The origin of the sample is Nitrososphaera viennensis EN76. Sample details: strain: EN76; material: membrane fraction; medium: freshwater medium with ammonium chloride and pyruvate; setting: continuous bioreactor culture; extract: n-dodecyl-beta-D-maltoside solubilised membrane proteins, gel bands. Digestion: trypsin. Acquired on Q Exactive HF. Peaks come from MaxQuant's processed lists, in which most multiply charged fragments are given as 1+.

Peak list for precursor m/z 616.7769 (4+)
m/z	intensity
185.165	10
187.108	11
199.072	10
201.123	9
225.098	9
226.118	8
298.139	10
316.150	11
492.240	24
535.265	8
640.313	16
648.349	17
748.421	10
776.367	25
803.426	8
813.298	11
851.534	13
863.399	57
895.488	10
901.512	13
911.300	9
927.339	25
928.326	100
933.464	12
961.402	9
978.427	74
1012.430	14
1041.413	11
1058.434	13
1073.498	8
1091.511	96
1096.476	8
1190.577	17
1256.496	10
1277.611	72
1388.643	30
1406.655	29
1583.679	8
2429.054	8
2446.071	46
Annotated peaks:
mz,ion
492.240,y5+
776.367,y7+ +HF
863.399,y8+ +S
978.427,y9+ +D
1091.511,y10+ +L
1190.577,y11+ +V
1277.611,y12+ +S
1406.655,y13+ +E
1058.434,b10+
961.402,y9-NH3+
1073.498,y10-H2O+
1388.643,y13-H2O+
225.098,b2-H2O+
813.298,b8-NH3+
927.339,b9-H2O+
928.326,b9-NH3+
1041.413,b10-NH3+
1256.496,b12-H2O+
1583.679,b15-H2O+
187.108,int. SV
298.139,int. ESV-H2O
316.150,int. ESV
Likeliest peptide: QNGDN(+0.98)KGDDIESVLDSHFGSSNK
P(correct): 0.45
Lower-ranked matches: QN(+0.98)GDNKGDDIESVLDSHFGSSNK (0.40)
Positional isomers that this scan does not fully resolve.
Protein: CARDB domain-containing protein (NVIE_028570, A0A060HUM0) | Neutral mass: 2463.078 Da